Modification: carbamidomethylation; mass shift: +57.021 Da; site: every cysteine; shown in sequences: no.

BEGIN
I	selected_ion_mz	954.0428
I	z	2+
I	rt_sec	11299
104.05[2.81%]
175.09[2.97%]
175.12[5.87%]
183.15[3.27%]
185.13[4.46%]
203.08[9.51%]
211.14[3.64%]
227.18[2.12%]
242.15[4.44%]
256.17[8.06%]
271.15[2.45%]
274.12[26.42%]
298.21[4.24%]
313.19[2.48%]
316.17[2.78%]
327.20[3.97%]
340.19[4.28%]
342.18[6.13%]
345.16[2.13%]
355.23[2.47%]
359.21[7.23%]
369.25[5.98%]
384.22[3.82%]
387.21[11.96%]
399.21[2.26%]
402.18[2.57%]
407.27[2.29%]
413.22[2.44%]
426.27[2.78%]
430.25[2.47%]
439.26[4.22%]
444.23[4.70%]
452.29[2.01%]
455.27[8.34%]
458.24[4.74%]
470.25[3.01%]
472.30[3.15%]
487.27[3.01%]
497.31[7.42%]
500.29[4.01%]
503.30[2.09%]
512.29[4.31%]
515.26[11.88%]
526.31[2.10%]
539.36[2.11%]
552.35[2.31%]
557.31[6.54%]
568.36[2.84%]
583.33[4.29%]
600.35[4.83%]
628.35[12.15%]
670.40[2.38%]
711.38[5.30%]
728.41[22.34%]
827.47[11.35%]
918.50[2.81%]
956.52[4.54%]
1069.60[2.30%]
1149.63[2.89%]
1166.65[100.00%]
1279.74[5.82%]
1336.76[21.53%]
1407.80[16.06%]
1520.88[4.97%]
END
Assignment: MAALLAGLPIEVPGATINR [0.99]
Modified residues: none
Molecular formula: C85H147N23O24S
Cleavages seen: 13 of 18
Protein: Beta-ketoadipyl-CoA thiolase (pcaF, A0ABR4RCN1)
Peak annotations: 104.05 [immonium M] | 175.09 [a2+] | 175.12 [y1+] | 183.15 [int LP-CO] | 185.13 [int AL] | 203.08 [b2+] | 211.14 [int LP] | 227.18 [int LL] | 242.15 [int LAG] | 256.17 [int AAL] | 274.12 [b3+] | 298.21 [int ALL] | 340.19 [int PIE] | 355.23 [int LLAG] | 359.21 [a4+] | 369.25 [int AALL] | 387.21 [b4+] | 470.25 [y9-NH3++] | 472.30 [a5+] | 500.29 [b5+] | 503.30 [y4+] | 600.35 [a7+] | 628.35 [b7+] | 711.38 [y7-NH3+] | 728.41 [y7+] | 827.47 [y8+] | 956.52 [y9+] | 1069.60 [y10+] | 1149.63 [y11-NH3+] | 1166.65 [y11+] | 1279.74 [y12+] | 1336.76 [y13+] | 1407.80 [y14+] | 1520.88 [y15+]

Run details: Taxonomy: Bordetella bronchiseptica. French press lysis; ultracentrifugation into soluble and insoluble fractions; short SDS-PAGE stacking, one gel slice per sample, in-gel trypsin digestion; nanoLC C18 500 mm, 170 min gradient; Q Exactive HCD top-15 DDA. The sample: material: cells; medium: Stainer-Scholte medium. Protein cleavage by trypsin. Data acquired on Q Exactive.